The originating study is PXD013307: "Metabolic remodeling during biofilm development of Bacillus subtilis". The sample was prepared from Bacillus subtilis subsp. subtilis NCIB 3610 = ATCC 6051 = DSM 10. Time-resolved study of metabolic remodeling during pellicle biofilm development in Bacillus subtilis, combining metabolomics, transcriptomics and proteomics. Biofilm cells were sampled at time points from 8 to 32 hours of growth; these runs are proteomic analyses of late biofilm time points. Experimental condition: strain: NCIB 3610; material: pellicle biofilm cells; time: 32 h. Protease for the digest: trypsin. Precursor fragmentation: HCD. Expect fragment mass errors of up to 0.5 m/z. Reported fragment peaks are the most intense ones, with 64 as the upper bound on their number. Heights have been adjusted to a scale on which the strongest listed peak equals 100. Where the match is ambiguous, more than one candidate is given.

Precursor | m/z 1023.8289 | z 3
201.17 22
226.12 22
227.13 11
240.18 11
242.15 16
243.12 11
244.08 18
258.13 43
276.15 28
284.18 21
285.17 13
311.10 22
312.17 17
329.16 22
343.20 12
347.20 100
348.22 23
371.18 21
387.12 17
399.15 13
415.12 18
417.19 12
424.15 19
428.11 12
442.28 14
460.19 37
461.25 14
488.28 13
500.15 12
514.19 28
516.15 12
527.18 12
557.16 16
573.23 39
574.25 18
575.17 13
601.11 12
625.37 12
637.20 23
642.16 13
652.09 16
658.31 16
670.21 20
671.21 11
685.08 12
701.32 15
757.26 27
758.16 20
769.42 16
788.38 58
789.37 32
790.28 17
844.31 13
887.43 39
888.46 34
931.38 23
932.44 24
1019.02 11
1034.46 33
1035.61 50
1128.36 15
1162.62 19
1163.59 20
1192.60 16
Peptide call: DKPADMVSSPVNSYSEAEQFVSQLIAEK (0.99)
Chemical formula: C133H209N33O48S
Calculated mass: 3068.4648 Da
Error: +0.0 ppm
Share of listed intensity explained: 39%
Cleavages seen: 15 of 27
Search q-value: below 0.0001
Measured neutral mass: 3068.465 Da
Order not shown by the fragments: D1-K2, P3-D5, P10-E18, E27-K28
Peaks accounted for:
- y2, 276.15
- y3, 347.20
- y4, 460.19
- y5, 573.23
- y6, 701.32
- y7, 788.38
- y8, 887.43
- y9, 1034.46
- y10, 1162.62
- b2, 244.08
- b5, 527.18
- b6, 658.31
- b7, 757.26
- b8, 844.31
- b9, 931.38
- y4 M+1, 461.25
- y5 M+1, 574.25
- y7 M+1, 789.37